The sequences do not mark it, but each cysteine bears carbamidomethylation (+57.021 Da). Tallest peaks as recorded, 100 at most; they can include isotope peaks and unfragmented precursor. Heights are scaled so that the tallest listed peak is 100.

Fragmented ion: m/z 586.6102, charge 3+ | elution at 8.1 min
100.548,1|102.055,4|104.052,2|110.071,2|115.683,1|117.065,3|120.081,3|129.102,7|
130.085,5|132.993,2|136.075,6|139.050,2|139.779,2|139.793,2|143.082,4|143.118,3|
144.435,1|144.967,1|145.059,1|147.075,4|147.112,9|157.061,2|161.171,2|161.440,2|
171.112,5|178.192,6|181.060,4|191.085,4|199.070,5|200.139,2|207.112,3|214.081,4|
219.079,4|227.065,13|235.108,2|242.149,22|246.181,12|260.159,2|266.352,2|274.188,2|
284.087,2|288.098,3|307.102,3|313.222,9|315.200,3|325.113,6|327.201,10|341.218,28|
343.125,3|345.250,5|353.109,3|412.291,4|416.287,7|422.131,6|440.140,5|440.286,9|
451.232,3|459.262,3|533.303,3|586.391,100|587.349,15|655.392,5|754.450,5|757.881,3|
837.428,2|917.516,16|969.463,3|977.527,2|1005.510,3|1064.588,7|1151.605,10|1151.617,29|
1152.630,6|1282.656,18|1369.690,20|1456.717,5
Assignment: EDGSSMSFYVRPSPAK 0.99
Mods: none; Theoretical neutral mass: 1756.8090 Da; Matched intensity: 32%; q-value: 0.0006; Order not fixed by the main ion series: E1-G3, R11-S13, P14-A15
Marked peaks: 102.055 = a1, 104.052 = M immonium, 120.081 = F immonium, 129.102 = y1-H2O, 130.085 = y1-NH3, 136.075 = Y immonium, 147.112 = y1, 200.139 = y2-H2O, 227.065 = b2-H2O, 284.087 = b3-H2O, 315.200 = y3, 459.262 = y8++, 655.392 = y6, 754.450 = y7, 917.516 = y8, 1064.588 = y9, 1151.617 = y10, 1152.630 = y10 M+1, 1282.656 = y11, 1369.690 = y12, 1456.717 = y13

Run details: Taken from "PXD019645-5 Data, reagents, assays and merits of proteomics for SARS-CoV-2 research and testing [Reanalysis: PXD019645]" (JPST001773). Protein cleavage by trypsin. MS used: Orbitrap Fusion Lumos.